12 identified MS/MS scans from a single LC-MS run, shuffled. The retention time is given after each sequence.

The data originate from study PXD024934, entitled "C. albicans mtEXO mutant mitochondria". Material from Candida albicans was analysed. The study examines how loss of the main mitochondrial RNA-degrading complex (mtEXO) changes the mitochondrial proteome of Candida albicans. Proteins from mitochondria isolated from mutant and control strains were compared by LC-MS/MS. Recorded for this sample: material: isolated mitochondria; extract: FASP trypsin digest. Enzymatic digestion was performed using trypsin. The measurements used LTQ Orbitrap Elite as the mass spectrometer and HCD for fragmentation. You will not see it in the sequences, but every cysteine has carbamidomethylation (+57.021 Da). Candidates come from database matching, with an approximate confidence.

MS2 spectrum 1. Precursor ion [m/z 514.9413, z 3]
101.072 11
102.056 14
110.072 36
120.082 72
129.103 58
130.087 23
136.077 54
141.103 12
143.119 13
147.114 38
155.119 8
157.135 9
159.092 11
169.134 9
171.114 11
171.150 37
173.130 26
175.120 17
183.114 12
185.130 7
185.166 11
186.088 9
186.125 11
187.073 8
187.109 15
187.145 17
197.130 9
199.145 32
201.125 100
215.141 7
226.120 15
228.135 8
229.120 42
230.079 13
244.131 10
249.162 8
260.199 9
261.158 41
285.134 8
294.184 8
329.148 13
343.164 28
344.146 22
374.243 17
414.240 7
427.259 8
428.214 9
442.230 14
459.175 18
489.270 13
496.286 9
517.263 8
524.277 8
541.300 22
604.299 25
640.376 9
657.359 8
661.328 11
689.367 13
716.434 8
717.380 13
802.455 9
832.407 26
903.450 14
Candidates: {"VVLDNVADLDDINK": 0.99}
Explained peaks:
101.072 11 ?
102.056 14 ?
110.072 36 ?
120.082 72 ?
129.103 58 y1-H2O
130.087 23 y1-NH3
136.077 54 ?
141.103 12 ?
143.119 13 ?
147.114 38 y1
155.119 8 ?
157.135 9 ?
159.092 11 ?
169.134 9 ?
171.114 11 ?
171.150 37 a2
173.130 26 ?
175.120 17 ?
183.114 12 ?
185.130 7 ?
185.166 11 ?
186.088 9 ?
186.125 11 ?
187.073 8 ?
187.109 15 ?
187.145 17 ?
197.130 9 ?
199.145 32 b2
201.125 100 ?
215.141 7 ?
226.120 15 ?
228.135 8 ?
229.120 42 ?
230.079 13 ?
244.131 10 y2-NH3
249.162 8 ?
260.199 9 ?
261.158 41 y2
285.134 8 ?
294.184 8 ?
329.148 13 internal DNV
343.164 28 internal LDN
344.146 22 internal DLD
374.243 17 y3
414.240 7 ?
427.259 8 b4
428.214 9 ?
442.230 14 internal VLDN
459.175 18 internal DLDD
489.270 13 y4
496.286 9 ?
517.263 8 ?
524.277 8 b5-NH3
541.300 22 b5
604.299 25 y5
640.376 9 b6
657.359 8 ?
661.328 11 ?
689.367 13 ?
716.434 8 ?
717.380 13 y6
802.455 9 ?
832.407 26 y7
903.450 14 y8
RT: 98.1 min

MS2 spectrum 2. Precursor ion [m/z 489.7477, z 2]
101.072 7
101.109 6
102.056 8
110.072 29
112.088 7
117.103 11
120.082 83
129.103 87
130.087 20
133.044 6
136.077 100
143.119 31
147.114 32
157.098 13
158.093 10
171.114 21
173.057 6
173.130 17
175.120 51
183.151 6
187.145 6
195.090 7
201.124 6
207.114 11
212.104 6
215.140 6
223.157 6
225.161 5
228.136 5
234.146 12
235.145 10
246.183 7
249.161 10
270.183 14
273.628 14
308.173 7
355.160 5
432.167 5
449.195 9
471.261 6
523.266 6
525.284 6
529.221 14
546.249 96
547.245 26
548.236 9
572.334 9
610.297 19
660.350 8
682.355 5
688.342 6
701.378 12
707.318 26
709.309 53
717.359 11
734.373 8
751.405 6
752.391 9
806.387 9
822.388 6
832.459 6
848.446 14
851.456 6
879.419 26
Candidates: {"VGIYPNCR": 0.99}
Explained peaks:
101.072 7 ?
101.109 6 ?
102.056 8 ?
110.072 29 ?
112.088 7 imm R-NH3
117.103 11 ?
120.082 83 ?
129.103 87 a2
130.087 20 ?
133.044 6 imm C(cam)
136.077 100 imm Y
143.119 31 internal GI-CO
147.114 32 ?
157.098 13 b2
158.093 10 y1-NH3
171.114 21 internal GI
173.057 6 ?
173.130 17 ?
175.120 51 y1
183.151 6 ?
187.145 6 ?
195.090 7 ?
201.124 6 ?
207.114 11 ?
212.104 6 internal PN
215.140 6 ?
223.157 6 ?
225.161 5 ?
228.136 5 ?
234.146 12 ?
235.145 10 ?
246.183 7 ?
249.161 10 ?
270.183 14 b3
273.628 14 y4^2
308.173 7 ?
355.160 5 y5^2
432.167 5 y3-NH3
449.195 9 y3
471.261 6 ?
523.266 6 ?
525.284 6 ?
529.221 14 y4-NH3
546.249 96 y4
547.245 26 ?
548.236 9 ?
572.334 9 ?
610.297 19 ?
660.350 8 ?
682.355 5 ?
688.342 6 ?
701.378 12 ?
707.318 26 ?
709.309 53 y5
717.359 11 ?
734.373 8 ?
751.405 6 ?
752.391 9 ?
806.387 9 ?
822.388 6 ?
832.459 6 ?
848.446 14 ?
851.456 6 ?
879.419 26 y7
RT: 39.7 min

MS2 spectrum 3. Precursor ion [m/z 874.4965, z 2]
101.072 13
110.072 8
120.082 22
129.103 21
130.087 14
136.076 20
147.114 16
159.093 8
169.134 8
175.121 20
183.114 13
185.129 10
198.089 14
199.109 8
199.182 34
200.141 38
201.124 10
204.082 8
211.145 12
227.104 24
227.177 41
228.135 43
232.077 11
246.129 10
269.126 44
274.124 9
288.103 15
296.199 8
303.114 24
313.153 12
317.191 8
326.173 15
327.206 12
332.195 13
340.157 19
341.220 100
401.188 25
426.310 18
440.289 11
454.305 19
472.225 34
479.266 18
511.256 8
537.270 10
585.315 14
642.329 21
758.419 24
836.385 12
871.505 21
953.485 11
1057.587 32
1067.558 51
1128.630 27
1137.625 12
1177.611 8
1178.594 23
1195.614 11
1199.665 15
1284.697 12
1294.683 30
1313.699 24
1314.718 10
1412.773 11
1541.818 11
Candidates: {"LLNIVQPTNIYFGQK": 0.99}
Explained peaks:
101.072 13 imm Q
110.072 8 ?
120.082 22 imm F
129.103 21 y1-H2O
130.087 14 y1-NH3
136.076 20 imm Y
147.114 16 y1
159.093 8 ?
169.134 8 ?
175.121 20 ?
183.114 13 ?
185.129 10 ?
198.089 14 ?
199.109 8 ?
199.182 34 a2
200.141 38 ?
201.124 10 ?
204.082 8 ?
211.145 12 ?
227.104 24 ?
227.177 41 b2
228.135 43 ?
232.077 11 ?
246.129 10 ?
269.126 44 ?
274.124 9 ?
288.103 15 ?
296.199 8 ?
303.114 24 ?
313.153 12 internal PTN
317.191 8 ?
326.173 15 ?
327.206 12 internal NIV
332.195 13 y3
340.157 19 ?
341.220 100 b3
401.188 25 ?
426.310 18 a4
440.289 11 internal LNIV
454.305 19 b4
472.225 34 ?
479.266 18 y4
511.256 8 ?
537.270 10 ?
585.315 14 ?
642.329 21 y5
758.419 24 ?
836.385 12 ?
871.505 21 ?
953.485 11 y8-NH3
1057.587 32 ?
1067.558 51 y9
1128.630 27 ?
1137.625 12 ?
1177.611 8 y10-H2O
1178.594 23 y10-NH3
1195.614 11 y10
1199.665 15 ?
1284.697 12 ?
1294.683 30 y11
1313.699 24 ?
1314.718 10 ?
1412.773 11 ?
1541.818 11 ?
RT: 119.3 min

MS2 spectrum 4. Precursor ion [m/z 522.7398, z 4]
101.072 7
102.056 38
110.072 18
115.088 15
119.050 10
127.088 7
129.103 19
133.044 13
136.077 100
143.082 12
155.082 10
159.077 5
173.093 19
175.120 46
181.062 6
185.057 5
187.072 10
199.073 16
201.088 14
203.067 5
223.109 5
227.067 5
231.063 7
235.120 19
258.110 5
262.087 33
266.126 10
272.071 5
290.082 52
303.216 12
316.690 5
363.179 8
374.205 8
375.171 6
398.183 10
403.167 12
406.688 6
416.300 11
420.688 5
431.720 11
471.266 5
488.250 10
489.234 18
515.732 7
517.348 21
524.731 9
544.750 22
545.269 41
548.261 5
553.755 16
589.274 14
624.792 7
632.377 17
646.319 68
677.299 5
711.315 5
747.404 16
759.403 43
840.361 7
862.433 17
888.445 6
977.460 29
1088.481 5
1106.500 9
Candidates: {"YPHQQGEAAEDDDDTLKR": 0.99}
Explained peaks:
101.072 7 imm Q
102.056 38 imm E
110.072 18 imm H
115.088 15 internal AA-CO
119.050 10 ?
127.088 7 ?
129.103 19 ?
133.044 13 ?
136.077 100 imm Y
143.082 12 internal AA
155.082 10 ?
159.077 5 internal GE-CO
173.093 19 internal EA-CO
175.120 46 y1
181.062 6 ?
185.057 5 ?
187.072 10 internal GE
199.073 16 ?
201.088 14 internal EA
203.067 5 internal DD-CO
223.109 5 ?
227.067 5 ?
231.063 7 internal DD
235.120 19 internal PH
258.110 5 internal GEA
262.087 33 ?
266.126 10 internal HQ
272.071 5 ?
290.082 52 ?
303.216 12 y2
316.690 5 y5^2
363.179 8 internal PHQ
374.205 8 y6^2
375.171 6 ?
398.183 10 b3
403.167 12 ?
406.688 6 ?
416.300 11 y3
420.688 5 b7^2
431.720 11 y7^2
471.266 5 ?
488.250 10 ?
489.234 18 y8^2
515.732 7 ?
517.348 21 y4
524.731 9 ?
544.750 22 y9-H2O^2
545.269 41 ?
548.261 5 internal PHQQG
553.755 16 y9^2
589.274 14 y10^2
624.792 7 y11^2
632.377 17 y5
646.319 68 ?
677.299 5 ?
711.315 5 ?
747.404 16 y6
759.403 43 ?
840.361 7 b7
862.433 17 y7
888.445 6 ?
977.460 29 y8
1088.481 5 ?
1106.500 9 y9
RT: 30.3 min

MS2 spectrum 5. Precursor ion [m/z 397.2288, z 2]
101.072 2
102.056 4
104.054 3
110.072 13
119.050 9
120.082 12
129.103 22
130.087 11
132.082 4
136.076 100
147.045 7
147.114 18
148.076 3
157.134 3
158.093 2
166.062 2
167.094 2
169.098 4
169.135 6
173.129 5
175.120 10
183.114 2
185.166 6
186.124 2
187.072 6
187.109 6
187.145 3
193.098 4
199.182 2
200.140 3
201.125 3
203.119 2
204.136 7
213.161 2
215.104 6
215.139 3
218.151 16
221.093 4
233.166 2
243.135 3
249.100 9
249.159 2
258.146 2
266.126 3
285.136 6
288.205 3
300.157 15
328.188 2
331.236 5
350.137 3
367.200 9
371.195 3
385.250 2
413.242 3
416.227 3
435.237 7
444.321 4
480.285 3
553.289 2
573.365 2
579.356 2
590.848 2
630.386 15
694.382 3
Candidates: {"YGELIAK": 0.99}
Explained peaks:
101.072 2 ?
102.056 4 imm E
104.054 3 ?
110.072 13 ?
119.050 9 ?
120.082 12 ?
129.103 22 y1-H2O
130.087 11 y1-NH3
132.082 4 ?
136.076 100 imm Y
147.045 7 ?
147.114 18 y1
148.076 3 ?
157.134 3 ?
158.093 2 ?
166.062 2 ?
167.094 2 ?
169.098 4 ?
169.135 6 ?
173.129 5 ?
175.120 10 ?
183.114 2 ?
185.166 6 ?
186.124 2 ?
187.072 6 internal GE
187.109 6 ?
187.145 3 ?
193.098 4 a2
199.182 2 ?
200.140 3 y2-H2O
201.125 3 y2-NH3
203.119 2 ?
204.136 7 ?
213.161 2 ?
215.104 6 ?
215.139 3 internal EL-CO
218.151 16 y2
221.093 4 b2
233.166 2 ?
243.135 3 internal EL
249.100 9 ?
249.159 2 ?
258.146 2 ?
266.126 3 ?
285.136 6 ?
288.205 3 ?
300.157 15 internal GEL
328.188 2 ?
331.236 5 y3
350.137 3 b3
367.200 9 ?
371.195 3 ?
385.250 2 ?
413.242 3 internal GELI
416.227 3 ?
435.237 7 ?
444.321 4 y4
480.285 3 ?
553.289 2 ?
573.365 2 y5
579.356 2 ?
590.848 2 ?
630.386 15 y6
694.382 3 ?
RT: 39.6 min

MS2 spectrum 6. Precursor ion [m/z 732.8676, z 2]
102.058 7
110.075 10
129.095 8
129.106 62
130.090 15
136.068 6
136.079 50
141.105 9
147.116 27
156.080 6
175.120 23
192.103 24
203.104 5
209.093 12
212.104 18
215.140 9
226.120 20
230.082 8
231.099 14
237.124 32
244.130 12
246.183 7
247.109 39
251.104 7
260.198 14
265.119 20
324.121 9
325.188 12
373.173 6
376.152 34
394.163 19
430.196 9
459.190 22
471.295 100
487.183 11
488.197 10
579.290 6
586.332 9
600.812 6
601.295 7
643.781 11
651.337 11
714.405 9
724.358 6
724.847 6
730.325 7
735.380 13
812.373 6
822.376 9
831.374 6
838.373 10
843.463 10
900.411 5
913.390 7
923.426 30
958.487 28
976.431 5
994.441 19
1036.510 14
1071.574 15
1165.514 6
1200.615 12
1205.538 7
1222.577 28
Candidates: {"YTEIDEKDPNIK": 0.99}
Explained peaks:
102.058 7 ?
110.075 10 ?
129.095 8 ?
129.106 62 ?
130.090 15 ?
136.068 6 ?
136.079 50 ?
141.105 9 ?
147.116 27 ?
156.080 6 ?
175.120 23 ?
192.103 24 ?
203.104 5 ?
209.093 12 ?
212.104 18 ?
215.140 9 ?
226.120 20 ?
230.082 8 ?
231.099 14 ?
237.124 32 a2
244.130 12 ?
246.183 7 ?
247.109 39 b2-H2O
251.104 7 ?
260.198 14 y2
265.119 20 b2
324.121 9 ?
325.188 12 internal PNI
373.173 6 internal DEK
376.152 34 b3-H2O
394.163 19 b3
430.196 9 ?
459.190 22 ?
471.295 100 y4
487.183 11 ?
488.197 10 internal DEKD
579.290 6 ?
586.332 9 ?
600.812 6 y10^2
601.295 7 ?
643.781 11 ?
651.337 11 y11^2
714.405 9 ?
724.358 6 precursor-NH3^2
724.847 6 ?
730.325 7 ?
735.380 13 ?
812.373 6 ?
822.376 9 ?
831.374 6 ?
838.373 10 ?
843.463 10 y7
900.411 5 ?
913.390 7 ?
923.426 30 ?
958.487 28 y8
976.431 5 b8-H2O
994.441 19 b8
1036.510 14 ?
1071.574 15 y9
1165.514 6 ?
1200.615 12 y10
1205.538 7 b10
1222.577 28 ?
Probably co-isolated: DKGEITNEQFER (2+, m/z 733.35): y1 175.120, b2 244.130, b4 430.196, y4 579.290, y6 822.376, y7 923.426, y8 1036.510, y10 1222.577
RT: 39.1 min

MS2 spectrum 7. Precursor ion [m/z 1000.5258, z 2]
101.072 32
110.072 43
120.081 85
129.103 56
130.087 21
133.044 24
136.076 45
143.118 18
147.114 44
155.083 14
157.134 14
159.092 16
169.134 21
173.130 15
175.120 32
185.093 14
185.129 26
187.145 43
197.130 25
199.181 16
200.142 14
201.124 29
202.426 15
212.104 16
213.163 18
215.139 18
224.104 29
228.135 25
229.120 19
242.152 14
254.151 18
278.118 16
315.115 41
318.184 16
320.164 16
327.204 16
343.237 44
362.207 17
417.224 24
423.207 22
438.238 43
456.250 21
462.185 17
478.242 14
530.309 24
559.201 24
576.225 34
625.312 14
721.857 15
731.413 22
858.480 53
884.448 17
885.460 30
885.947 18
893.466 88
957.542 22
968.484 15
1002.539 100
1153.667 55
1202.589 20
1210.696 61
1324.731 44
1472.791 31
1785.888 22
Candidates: {"TIPGCFNGPVVQTVLQNR": 0.99}
Explained peaks:
101.072 32 imm Q
110.072 43 ?
120.081 85 imm F
129.103 56 ?
130.087 21 ?
133.044 24 imm C(cam)
136.076 45 ?
143.118 18 ?
147.114 44 ?
155.083 14 ?
157.134 14 ?
159.092 16 ?
169.134 21 ?
173.130 15 ?
175.120 32 y1
185.093 14 ?
185.129 26 ?
187.145 43 a2
197.130 25 b2-H2O
199.181 16 ?
200.142 14 ?
201.124 29 ?
202.426 15 ?
212.104 16 ?
213.163 18 ?
215.139 18 b2
224.104 29 ?
228.135 25 ?
229.120 19 ?
242.152 14 ?
254.151 18 internal GPV
278.118 16 ?
315.115 41 internal PGC
318.184 16 ?
320.164 16 ?
327.204 16 internal VVQ
343.237 44 ?
362.207 17 ?
417.224 24 y3
423.207 22 ?
438.238 43 ?
456.250 21 ?
462.185 17 ?
478.242 14 ?
530.309 24 y4
559.201 24 ?
576.225 34 internal PGCFN
625.312 14 ?
721.857 15 ?
731.413 22 ?
858.480 53 y7
884.448 17 y16-H2O^2
885.460 30 ?
885.947 18 ?
893.466 88 y16^2
957.542 22 y8
968.484 15 ?
1002.539 100 ?
1153.667 55 y10
1202.589 20 ?
1210.696 61 y11
1324.731 44 y12
1472.791 31 ?
1785.888 22 y16
RT: 110.0 min

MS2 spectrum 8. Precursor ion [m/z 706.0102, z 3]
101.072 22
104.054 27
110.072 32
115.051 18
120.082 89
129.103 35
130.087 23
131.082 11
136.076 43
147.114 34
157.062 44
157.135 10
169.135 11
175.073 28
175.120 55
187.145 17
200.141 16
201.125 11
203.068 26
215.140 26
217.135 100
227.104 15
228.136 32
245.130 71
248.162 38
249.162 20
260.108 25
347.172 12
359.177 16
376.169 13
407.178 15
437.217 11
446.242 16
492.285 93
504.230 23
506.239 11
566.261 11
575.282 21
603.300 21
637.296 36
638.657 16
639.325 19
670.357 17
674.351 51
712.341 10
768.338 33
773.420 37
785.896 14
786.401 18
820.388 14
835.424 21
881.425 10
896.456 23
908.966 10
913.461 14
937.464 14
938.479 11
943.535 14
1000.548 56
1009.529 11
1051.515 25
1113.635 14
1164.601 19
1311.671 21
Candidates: {"SDPFMQVFLNSDKDPFTK": 0.99}
Explained peaks:
101.072 22 imm Q
104.054 27 imm M
110.072 32 ?
115.051 18 ?
120.082 89 imm F
129.103 35 y1-H2O
130.087 23 y1-NH3
131.082 11 ?
136.076 43 ?
147.114 34 y1
157.062 44 ?
157.135 10 ?
169.135 11 ?
175.073 28 a2
175.120 55 ?
187.145 17 ?
200.141 16 ?
201.125 11 ?
203.068 26 b2
215.140 26 ?
217.135 100 ?
227.104 15 ?
228.136 32 ?
245.130 71 ?
248.162 38 y2
249.162 20 ?
260.108 25 ?
347.172 12 ?
359.177 16 internal MQV
376.169 13 internal PFM
407.178 15 internal FMQ
437.217 11 ?
446.242 16 ?
492.285 93 y4
504.230 23 internal PFMQ
506.239 11 ?
566.261 11 ?
575.282 21 ?
603.300 21 internal PFMQV
637.296 36 ?
638.657 16 y16^3
639.325 19 ?
670.357 17 ?
674.351 51 ?
712.341 10 ?
768.338 33 ?
773.420 37 ?
785.896 14 ?
786.401 18 ?
820.388 14 ?
835.424 21 y14^2
881.425 10 ?
896.456 23 ?
908.966 10 y15^2
913.461 14 ?
937.464 14 y8
938.479 11 ?
943.535 14 ?
1000.548 56 ?
1009.529 11 ?
1051.515 25 y9
1113.635 14 ?
1164.601 19 y10
1311.671 21 y11
RT: 138.5 min

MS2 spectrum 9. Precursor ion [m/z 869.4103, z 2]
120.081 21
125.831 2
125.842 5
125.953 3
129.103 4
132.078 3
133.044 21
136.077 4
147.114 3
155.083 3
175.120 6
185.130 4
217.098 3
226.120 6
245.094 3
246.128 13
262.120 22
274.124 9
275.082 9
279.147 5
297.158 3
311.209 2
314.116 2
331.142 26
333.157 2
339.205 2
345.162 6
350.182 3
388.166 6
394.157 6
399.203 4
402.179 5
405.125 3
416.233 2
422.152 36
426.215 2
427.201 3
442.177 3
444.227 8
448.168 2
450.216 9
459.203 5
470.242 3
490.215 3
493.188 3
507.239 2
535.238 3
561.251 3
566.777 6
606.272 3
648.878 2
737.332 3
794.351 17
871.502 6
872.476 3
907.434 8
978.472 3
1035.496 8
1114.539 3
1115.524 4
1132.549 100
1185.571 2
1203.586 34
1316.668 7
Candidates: {"FNCIAPGAIGGTEGMSR": 0.99}
Explained peaks:
120.081 21 imm F
125.831 2 ?
125.842 5 ?
125.953 3 ?
129.103 4 ?
132.078 3 ?
133.044 21 imm C(cam)
136.077 4 ?
147.114 3 ?
155.083 3 internal PG
175.120 6 y1
185.130 4 internal IA
217.098 3 ?
226.120 6 internal APG
245.094 3 b2-NH3
246.128 13 internal CI-CO
262.120 22 b2
274.124 9 internal CI
275.082 9 internal NC
279.147 5 ?
297.158 3 internal APGA
311.209 2 ?
314.116 2 ?
331.142 26 ?
333.157 2 ?
339.205 2 internal IAPG
345.162 6 internal CIA
350.182 3 ?
388.166 6 internal NCI
394.157 6 a3
399.203 4 ?
402.179 5 ?
405.125 3 b3-NH3
416.233 2 ?
422.152 36 b3
426.215 2 ?
427.201 3 ?
442.177 3 ?
444.227 8 ?
448.168 2 ?
450.216 9 y4
459.203 5 internal NCIA
470.242 3 ?
490.215 3 ?
493.188 3 ?
507.239 2 a4
535.238 3 b4
561.251 3 y5-H2O
566.777 6 y12^2
606.272 3 b5
648.878 2 ?
737.332 3 y7
794.351 17 y8
871.502 6 ?
872.476 3 ?
907.434 8 y9
978.472 3 y10
1035.496 8 y11
1114.539 3 y12-H2O
1115.524 4 y12-NH3
1132.549 100 y12
1185.571 2 y13-H2O
1203.586 34 y13
1316.668 7 y14
RT: 76.4 min

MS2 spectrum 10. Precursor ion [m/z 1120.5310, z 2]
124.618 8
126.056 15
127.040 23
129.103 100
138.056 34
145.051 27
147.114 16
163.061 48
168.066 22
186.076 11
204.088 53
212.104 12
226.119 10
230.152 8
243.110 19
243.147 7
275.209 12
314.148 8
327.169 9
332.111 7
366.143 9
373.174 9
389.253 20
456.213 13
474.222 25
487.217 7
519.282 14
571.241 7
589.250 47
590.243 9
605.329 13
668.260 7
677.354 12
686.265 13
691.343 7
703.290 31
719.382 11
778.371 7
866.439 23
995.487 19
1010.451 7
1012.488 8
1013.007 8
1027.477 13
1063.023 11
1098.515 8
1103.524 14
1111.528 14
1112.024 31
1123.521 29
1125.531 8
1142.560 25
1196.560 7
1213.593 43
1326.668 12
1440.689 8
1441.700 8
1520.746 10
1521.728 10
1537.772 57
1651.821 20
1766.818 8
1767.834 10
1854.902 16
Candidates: {"DTKEDNPNIAFEFNSENKK": 0.99}
Explained peaks:
124.618 8 ?
126.056 15 ?
127.040 23 ?
129.103 100 y1-H2O
138.056 34 ?
145.051 27 ?
147.114 16 y1
163.061 48 ?
168.066 22 ?
186.076 11 ?
204.088 53 ?
212.104 12 internal NP
226.119 10 ?
230.152 8 internal TK
243.110 19 ?
243.147 7 internal NK
275.209 12 y2
314.148 8 ?
327.169 9 b3-H2O
332.111 7 ?
366.143 9 ?
373.174 9 internal KED
389.253 20 y3
456.213 13 b4-H2O
474.222 25 b4
487.217 7 internal KEDN
519.282 14 ?
571.241 7 b5-H2O
589.250 47 b5
590.243 9 ?
605.329 13 y5
668.260 7 ?
677.354 12 ?
686.265 13 b6-NH3
691.343 7 ?
703.290 31 b6
719.382 11 y6
778.371 7 ?
866.439 23 y7
995.487 19 y8
1010.451 7 b9-NH3
1012.488 8 y17^2
1013.007 8 ?
1027.477 13 b9
1063.023 11 y18^2
1098.515 8 b10
1103.524 14 ?
1111.528 14 precursor-H2O^2
1112.024 31 precursor-NH3^2
1123.521 29 ?
1125.531 8 y9-NH3
1142.560 25 y9
1196.560 7 y10-NH3
1213.593 43 y10
1326.668 12 y11
1440.689 8 ?
1441.700 8 ?
1520.746 10 y13-NH3
1521.728 10 ?
1537.772 57 y13
1651.821 20 y14
1766.818 8 y15
1767.834 10 y15 13C
1854.902 16 ?
RT: 65.1 min

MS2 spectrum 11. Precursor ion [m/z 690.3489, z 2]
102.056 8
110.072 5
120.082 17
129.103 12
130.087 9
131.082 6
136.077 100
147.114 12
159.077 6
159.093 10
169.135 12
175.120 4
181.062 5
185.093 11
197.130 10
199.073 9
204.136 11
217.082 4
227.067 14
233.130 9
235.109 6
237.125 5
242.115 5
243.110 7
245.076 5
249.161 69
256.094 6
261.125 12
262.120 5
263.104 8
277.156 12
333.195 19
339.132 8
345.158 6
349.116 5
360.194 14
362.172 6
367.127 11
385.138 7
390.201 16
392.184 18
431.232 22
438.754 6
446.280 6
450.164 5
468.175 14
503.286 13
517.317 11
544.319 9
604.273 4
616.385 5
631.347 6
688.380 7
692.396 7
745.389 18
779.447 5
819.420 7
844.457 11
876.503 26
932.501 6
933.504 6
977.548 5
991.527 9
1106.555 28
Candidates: {"EDGTTPYVAIWK": 0.99}
Explained peaks:
102.056 8 a1
110.072 5 ?
120.082 17 ?
129.103 12 y1-H2O
130.087 9 y1-NH3
131.082 6 ?
136.077 100 imm Y
147.114 12 y1
159.077 6 ?
159.093 10 imm W
169.135 12 ?
175.120 4 ?
181.062 5 ?
185.093 11 ?
197.130 10 ?
199.073 9 ?
204.136 11 ?
217.082 4 a2
227.067 14 b2-H2O
233.130 9 ?
235.109 6 ?
237.125 5 ?
242.115 5 ?
243.110 7 ?
245.076 5 b2
249.161 69 ?
256.094 6 ?
261.125 12 ?
262.120 5 ?
263.104 8 ?
277.156 12 ?
333.195 19 y2
339.132 8 ?
345.158 6 ?
349.116 5 ?
360.194 14 internal PYV
362.172 6 internal TPY
367.127 11 ?
385.138 7 b4-H2O
390.201 16 ?
392.184 18 ?
431.232 22 internal PYVA
438.754 6 y7^2
446.280 6 y3
450.164 5 ?
468.175 14 ?
503.286 13 ?
517.317 11 y4
544.319 9 internal PYVAI
604.273 4 ?
616.385 5 y5
631.347 6 ?
688.380 7 ?
692.396 7 ?
745.389 18 ?
779.447 5 y6
819.420 7 ?
844.457 11 ?
876.503 26 y7
932.501 6 ?
933.504 6 ?
977.548 5 y8
991.527 9 ?
1106.555 28 ?
RT: 96.0 min

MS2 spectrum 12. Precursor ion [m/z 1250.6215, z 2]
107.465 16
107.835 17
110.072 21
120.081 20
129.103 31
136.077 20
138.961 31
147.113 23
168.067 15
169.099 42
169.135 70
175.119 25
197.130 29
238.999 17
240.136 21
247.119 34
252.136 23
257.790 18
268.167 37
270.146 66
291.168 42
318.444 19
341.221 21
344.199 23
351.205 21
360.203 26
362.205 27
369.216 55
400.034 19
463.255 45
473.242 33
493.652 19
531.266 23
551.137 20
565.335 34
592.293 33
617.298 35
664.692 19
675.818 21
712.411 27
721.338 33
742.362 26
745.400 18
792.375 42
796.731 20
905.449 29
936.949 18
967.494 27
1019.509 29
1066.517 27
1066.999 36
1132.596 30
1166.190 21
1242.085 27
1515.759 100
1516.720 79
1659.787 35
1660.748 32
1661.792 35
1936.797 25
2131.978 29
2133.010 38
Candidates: {"VPATPVFEGSPGNDINLAEETASGK": 0.99}
Explained peaks:
107.465 16 ?
107.835 17 ?
110.072 21 ?
120.081 20 imm F
129.103 31 y1-H2O
136.077 20 ?
138.961 31 ?
147.113 23 y1
168.067 15 ?
169.099 42 internal PA
169.135 70 a2
175.119 25 ?
197.130 29 b2
238.999 17 ?
240.136 21 ?
247.119 34 ?
252.136 23 internal PAT-H2O
257.790 18 ?
268.167 37 b3
270.146 66 internal PAT
291.168 42 y3
318.444 19 ?
341.221 21 a4
344.199 23 y4-H2O
351.205 21 b4-H2O
360.203 26 ?
362.205 27 y4
369.216 55 b4
400.034 19 ?
463.255 45 y5
473.242 33 internal PVFE
493.652 19 ?
531.266 23 ?
551.137 20 ?
565.335 34 b6
592.293 33 y6
617.298 35 internal PVFEGS
664.692 19 ?
675.818 21 ?
712.411 27 b7
721.338 33 y7
742.362 26 ?
745.400 18 ?
792.375 42 y8
796.731 20 ?
905.449 29 y9
936.949 18 ?
967.494 27 b10-H2O
1019.509 29 y10
1066.517 27 y21^2
1066.999 36 ?
1132.596 30 y11
1166.190 21 ?
1242.085 27 precursor-NH3^2
1515.759 100 ?
1516.720 79 ?
1659.787 35 y17
1660.748 32 ?
1661.792 35 ?
1936.797 25 ?
2131.978 29 ?
2133.010 38 ?
RT: 110.8 min